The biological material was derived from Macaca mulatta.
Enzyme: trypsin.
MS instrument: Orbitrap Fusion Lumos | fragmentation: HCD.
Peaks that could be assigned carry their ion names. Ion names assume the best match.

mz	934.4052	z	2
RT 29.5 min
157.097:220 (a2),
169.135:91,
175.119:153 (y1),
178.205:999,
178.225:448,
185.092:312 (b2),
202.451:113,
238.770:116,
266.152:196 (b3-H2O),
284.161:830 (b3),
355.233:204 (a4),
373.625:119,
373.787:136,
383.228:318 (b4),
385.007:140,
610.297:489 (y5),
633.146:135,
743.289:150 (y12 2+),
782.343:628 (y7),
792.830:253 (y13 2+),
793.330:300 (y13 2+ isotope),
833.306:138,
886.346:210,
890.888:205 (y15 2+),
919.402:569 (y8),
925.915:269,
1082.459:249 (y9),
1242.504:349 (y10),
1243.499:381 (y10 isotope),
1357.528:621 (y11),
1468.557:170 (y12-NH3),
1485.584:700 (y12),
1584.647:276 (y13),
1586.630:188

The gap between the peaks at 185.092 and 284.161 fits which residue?
Gap of 99.069 observed, consistent with residue mass 99.068 for valine (V).

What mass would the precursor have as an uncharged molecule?
1866.796 Da; that is (m/z − 1.00728) times 2.

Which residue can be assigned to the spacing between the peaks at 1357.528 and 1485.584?
The match is glutamine (Q): gap 128.056, residue mass 128.059.

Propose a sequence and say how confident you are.
SPVVQDC(+57.02)YHGDGQSYR
Chance of being right: 0.99
Also possible: nothing close

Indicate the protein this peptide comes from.
Apolipoprotein(a) (LPA, P14417), residues 948 to 963 (not unique: other genes encoding it, 1).

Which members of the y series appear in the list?
y1, y5, y7, y8, y9, y10, y11, y12, y13 and y15.

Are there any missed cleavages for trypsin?
No site was missed.

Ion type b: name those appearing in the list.
b2, b3 and b4.